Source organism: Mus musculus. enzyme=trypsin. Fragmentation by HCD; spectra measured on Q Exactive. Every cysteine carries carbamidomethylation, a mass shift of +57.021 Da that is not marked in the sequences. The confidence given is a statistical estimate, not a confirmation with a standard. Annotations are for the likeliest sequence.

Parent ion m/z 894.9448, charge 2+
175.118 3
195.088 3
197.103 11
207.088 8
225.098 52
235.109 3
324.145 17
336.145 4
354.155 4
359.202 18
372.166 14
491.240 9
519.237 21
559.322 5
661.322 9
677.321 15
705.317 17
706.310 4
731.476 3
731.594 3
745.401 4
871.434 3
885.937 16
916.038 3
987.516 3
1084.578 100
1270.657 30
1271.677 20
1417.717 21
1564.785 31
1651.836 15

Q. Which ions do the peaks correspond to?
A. 175.118 -> y1; 359.202 -> y3; 559.322 -> y5; 745.401 -> y6; 987.516 -> y8; 1084.578 -> y9; 1270.657 -> y10; 1417.717 -> y11; 1564.785 -> y12; 1651.836 -> y13; 225.098 -> b2; 372.166 -> b3; 519.237 -> b4; 705.317 -> b5; 207.088 -> b2-H2O; 354.155 -> b3-H2O; 197.103 -> a2; 491.240 -> a4; 677.321 -> a5; 885.937 -> parent-H2O^2+; 235.109 -> internal SF

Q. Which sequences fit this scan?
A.
1. HSFFWPLEWTVPSR (99%)